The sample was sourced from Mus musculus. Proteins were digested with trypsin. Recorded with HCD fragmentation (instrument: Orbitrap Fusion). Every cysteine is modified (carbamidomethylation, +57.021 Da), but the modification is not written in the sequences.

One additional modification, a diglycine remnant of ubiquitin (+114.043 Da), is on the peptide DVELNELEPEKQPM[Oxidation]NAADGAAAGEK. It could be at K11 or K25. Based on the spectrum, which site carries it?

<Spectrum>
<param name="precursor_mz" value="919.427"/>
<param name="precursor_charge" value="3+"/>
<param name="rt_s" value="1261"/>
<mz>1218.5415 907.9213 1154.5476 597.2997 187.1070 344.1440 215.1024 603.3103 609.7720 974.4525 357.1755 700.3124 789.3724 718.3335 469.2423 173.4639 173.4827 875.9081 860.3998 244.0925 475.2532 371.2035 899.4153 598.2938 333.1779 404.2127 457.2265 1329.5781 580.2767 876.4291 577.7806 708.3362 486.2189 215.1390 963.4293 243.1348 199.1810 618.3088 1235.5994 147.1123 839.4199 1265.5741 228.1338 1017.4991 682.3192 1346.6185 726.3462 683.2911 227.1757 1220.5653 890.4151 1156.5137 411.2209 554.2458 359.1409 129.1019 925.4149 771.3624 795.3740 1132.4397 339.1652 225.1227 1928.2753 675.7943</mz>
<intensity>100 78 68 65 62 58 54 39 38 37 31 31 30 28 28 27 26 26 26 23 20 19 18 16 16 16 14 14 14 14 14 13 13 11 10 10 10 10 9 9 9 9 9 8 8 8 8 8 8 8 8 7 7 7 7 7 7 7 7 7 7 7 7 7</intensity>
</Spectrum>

Ion(s) y7 at 603.3103, y13^2 at 609.7720 and y13 at 1218.5415: match for K11, no match for K25. The answer is K11, corresponding to DVELNELEPEK[GG]QPM[Oxidation]NAADGAAAGEK.

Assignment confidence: 0.99
Assignments:
y1-H2O 129.1019
y1 147.1123
a2 187.1070
b2 215.1024
internal EL-CO 215.1390
internal EL-H2O 225.1227
internal LN 228.1338
internal EL 243.1348
internal NE 244.0925
y3 333.1779
internal ELN-H2O 339.1652
b3 344.1440
internal ELN 357.1755
internal PM[Oxidation]N 359.1409
internal K[GG]Q 371.2035
y4 404.2127
b4 457.2265
internal PEK[GG] 469.2423
y5 475.2532
internal ELNE 486.2189
b5-NH3 554.2458
internal PEK[GG]Q 597.2997
y7 603.3103
y13^2 609.7720
b6-NH3 683.2911
b6 700.3124
y8 718.3335
y9-H2O 771.3624
y9 789.3724
b7-H2O 795.3740
y10 860.3998
y17-NH3^2 899.4153
y17^2 907.9213
b8-NH3 925.4149
y18-H2O^2 963.4293
y11 974.4525
y13-CH4SO 1154.5476
y13 1218.5415
y14-NH3 1329.5781
y14 1346.6185